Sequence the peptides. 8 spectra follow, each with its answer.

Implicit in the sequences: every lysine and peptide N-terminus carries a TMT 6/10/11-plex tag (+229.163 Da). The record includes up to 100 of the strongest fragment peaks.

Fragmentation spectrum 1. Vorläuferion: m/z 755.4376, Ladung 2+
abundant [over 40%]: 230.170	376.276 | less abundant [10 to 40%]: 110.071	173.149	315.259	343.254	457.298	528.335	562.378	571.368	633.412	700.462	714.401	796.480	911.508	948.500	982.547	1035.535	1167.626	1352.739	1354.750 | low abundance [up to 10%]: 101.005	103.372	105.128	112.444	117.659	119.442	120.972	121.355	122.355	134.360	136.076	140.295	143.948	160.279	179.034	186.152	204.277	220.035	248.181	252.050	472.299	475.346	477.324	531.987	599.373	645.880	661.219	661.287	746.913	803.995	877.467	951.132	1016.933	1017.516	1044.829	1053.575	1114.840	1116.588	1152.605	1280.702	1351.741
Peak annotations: 376.276 = y1, 475.346 = y2, 562.378 = y3, 633.412 = y4, 796.480 = y5, 911.508 = y6, 982.547 = y7, 1053.575 = y8, 1167.626 = y9, 343.254 = b1, 457.298 = b2, 528.335 = b3, 599.373 = b4, 714.401 = b5, 877.467 = b6, 948.500 = b7, 1035.535 = b8, 1017.516 = b8-H2O, 1116.588 = b9-H2O, 315.259 = a1, 136.076 = Y immonium, 230.170 = whole tag
Ranking: {"INAADYASVK": "confident, 99%"}
Matched intensity: 62%
Bond coverage: 9 of 9
Protein match: Abhydrolase domain containing 14B (ABHD14B, A0A8C0MX32)
Residues: 175-184

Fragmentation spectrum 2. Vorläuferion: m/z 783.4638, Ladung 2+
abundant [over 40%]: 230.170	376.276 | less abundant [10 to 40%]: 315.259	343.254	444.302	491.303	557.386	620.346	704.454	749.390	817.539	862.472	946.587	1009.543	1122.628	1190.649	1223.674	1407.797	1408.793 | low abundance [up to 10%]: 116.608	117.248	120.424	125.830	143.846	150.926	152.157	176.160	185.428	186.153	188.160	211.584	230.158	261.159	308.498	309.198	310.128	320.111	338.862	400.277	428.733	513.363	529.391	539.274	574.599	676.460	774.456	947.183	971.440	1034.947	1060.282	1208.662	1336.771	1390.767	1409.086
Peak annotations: 376.276 = y1, 491.303 = y2, 620.346 = y3, 749.390 = y4, 862.472 = y5, 1009.543 = y6, 1122.628 = y7, 1223.674 = y8, 343.254 = b1, 444.302 = b2, 557.386 = b3, 704.454 = b4, 817.539 = b5, 946.587 = b6, 1190.649 = b8, 315.259 = a1, 529.391 = a3, 676.460 = a4, 774.456 = precursor-H2O^2, 261.159 = LF internal, 230.170 = whole tag
Ranking: {"ITLFLEEDK": "confident, 99%"}
Matched intensity: 72%
Bond coverage: 8 of 8

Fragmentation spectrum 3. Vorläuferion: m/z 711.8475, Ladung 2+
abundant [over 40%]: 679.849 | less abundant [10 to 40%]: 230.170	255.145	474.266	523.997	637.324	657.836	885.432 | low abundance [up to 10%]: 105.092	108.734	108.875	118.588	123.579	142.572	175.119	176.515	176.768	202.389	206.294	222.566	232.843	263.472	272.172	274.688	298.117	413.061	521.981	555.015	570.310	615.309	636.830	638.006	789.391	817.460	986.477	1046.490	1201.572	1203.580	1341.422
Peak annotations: 175.119 = y1, 272.172 = y2, 474.266 = y4, 789.391 = y6, 1046.490 = y8, 255.145 = y2-NH3, 570.310 = b3-CH4SO, 885.432 = b5-CH4SO, 986.477 = b6-CH4SO, 679.849 = precursor-CH4SO^2, 230.170 = whole tag
Ranking: {"M(ox)QEWETTPR": "probable, 90%"}
Matched intensity: 55%
Bond coverage: 5 of 8

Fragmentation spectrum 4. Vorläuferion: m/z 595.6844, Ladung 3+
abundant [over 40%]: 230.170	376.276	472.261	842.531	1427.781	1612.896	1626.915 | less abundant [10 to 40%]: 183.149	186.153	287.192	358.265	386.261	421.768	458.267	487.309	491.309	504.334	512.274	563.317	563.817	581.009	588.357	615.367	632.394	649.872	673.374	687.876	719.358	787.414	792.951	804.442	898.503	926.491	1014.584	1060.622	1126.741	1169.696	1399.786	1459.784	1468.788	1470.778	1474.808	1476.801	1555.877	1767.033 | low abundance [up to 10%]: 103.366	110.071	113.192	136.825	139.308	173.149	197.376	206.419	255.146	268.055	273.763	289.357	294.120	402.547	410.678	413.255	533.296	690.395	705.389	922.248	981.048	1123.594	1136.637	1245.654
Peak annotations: 376.276 = y1, 504.334 = y2, 632.394 = y3, 842.531 = y5, 421.768 = y5^2, 1169.696 = y8, 649.872 = y9^2, 1399.786 = y10, 287.192 = b1, 386.261 = b2, 487.309 = b3, 673.374 = b5, 787.414 = b6, 472.261 = b7^2, 705.389 = b11^2, 615.367 = y3-NH3, 413.255 = y5-NH3^2, 491.309 = y6-NH3^2, 926.491 = b7-NH3, 512.274 = b8-NH3^2, 1136.637 = b9-NH3, 358.265 = a2, 230.170 = whole tag
Ranking: {"GVTEGNRPLQQK": "confident, 99%"}
Matched intensity: 50%
Bond coverage: 10 of 11
Protein match: Spermatosis associated serine rich 2 like (SPATS2L, A0A8P0T9L5)
Residues: 306-317

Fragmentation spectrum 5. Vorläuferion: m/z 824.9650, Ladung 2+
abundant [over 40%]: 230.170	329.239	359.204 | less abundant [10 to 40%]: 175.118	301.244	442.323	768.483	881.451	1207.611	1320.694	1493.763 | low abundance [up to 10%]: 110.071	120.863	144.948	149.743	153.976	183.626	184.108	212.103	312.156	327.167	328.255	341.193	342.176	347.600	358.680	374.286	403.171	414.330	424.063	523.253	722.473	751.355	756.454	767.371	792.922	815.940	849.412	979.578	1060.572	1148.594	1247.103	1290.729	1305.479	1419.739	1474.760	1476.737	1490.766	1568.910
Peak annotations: 175.118 = y1, 359.204 = y3, 881.451 = y8, 1207.611 = y11, 1320.694 = y12, 329.239 = b1, 442.323 = b2, 768.483 = b5, 979.578 = b7, 1290.729 = b10, 341.193 = y3-H2O, 342.176 = y3-NH3, 327.167 = y6-NH3^2, 767.371 = y7-NH3, 301.244 = a1, 414.330 = a2, 184.108 = PN-CO internal, 212.103 = PN internal, 312.156 = PVD internal, 523.253 = PNPVD internal, 230.170 = whole tag
Ranking: {"VLPTQPNPVDPSR": "confident, 99%"}
Matched intensity: 75%
Bond coverage: 6 of 12

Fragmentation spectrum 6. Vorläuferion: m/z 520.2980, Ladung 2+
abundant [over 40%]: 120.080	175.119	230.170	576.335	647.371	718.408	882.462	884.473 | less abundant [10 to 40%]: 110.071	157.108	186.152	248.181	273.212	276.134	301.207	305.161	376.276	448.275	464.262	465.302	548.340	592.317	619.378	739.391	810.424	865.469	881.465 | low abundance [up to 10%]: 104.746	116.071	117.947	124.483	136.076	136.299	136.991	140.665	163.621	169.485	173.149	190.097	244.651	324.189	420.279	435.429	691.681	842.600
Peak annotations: 175.119 = y1, 464.262 = y4, 592.317 = y5, 739.391 = y6, 301.207 = b1, 448.275 = b2, 576.335 = b3, 647.371 = b4, 718.408 = b5, 865.469 = b6, 157.108 = y1-H2O, 305.161 = y2-NH3, 273.212 = a1, 420.279 = a2, 548.340 = a3, 619.378 = a4, 276.134 = FQ internal, 120.080 = F immonium, 230.170 = whole tag
Ranking: {"AFQAAFR": "confident, 99%"}
Matched intensity: 63%
Bond coverage: 6 of 6
Protein match: Condensin complex subunit 1 (NCAPD2, A0A8P0PHH9)
Residues: 43-49

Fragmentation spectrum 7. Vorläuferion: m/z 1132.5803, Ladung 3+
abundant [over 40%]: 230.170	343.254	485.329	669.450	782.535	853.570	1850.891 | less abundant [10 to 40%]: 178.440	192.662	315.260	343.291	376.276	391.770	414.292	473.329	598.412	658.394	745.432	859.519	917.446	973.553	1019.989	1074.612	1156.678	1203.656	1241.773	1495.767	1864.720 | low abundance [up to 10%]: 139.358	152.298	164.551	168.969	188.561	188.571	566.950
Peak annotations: 376.276 = y1, 473.329 = y2, 1074.612 = y7, 1203.656 = y8, 1495.767 = y10, 1850.891 = y13, 1019.989 = y15^2, 343.254 = b1, 414.292 = b2, 485.329 = b3, 598.412 = b4, 669.450 = b5, 782.535 = b6, 853.570 = b7, 1156.678 = b10, 917.446 = y13-NH3^2, 315.260 = a1, 230.170 = whole tag
Ranking: {"LAALALASSENSSTPEEYEETQSERPK": "confident, 99%"}
Matched intensity: 75%
Bond coverage: 15 of 26
Protein match: Nucleolar protein 56 (NOP56, A0A8C0MD96)
Residues: 454-480

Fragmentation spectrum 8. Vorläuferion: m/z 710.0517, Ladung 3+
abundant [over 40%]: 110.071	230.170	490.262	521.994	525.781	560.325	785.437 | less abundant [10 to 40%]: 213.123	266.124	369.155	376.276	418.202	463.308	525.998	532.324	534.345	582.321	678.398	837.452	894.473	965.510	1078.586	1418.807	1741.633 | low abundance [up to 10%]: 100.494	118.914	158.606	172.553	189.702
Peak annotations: 376.276 = y1, 463.308 = y2, 534.345 = y3, 837.452 = y6, 894.473 = y7, 965.510 = y8, 1078.586 = y9, 560.325 = b4, 785.437 = b6, 490.262 = b8^2, 525.781 = b9^2, 582.321 = b10^2, 266.124 = QH internal, 110.071 = H immonium, 230.170 = whole tag
Ranking: {"TASAPQHGALAGSTDASK": "confident, 99%"}
Matched intensity: 71%
Bond coverage: 10 of 17

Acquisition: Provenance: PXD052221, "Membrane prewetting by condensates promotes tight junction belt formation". Sample source (organism): Canis lupus familiaris. The protease used was trypsin. Instrument: Orbitrap Fusion Lumos.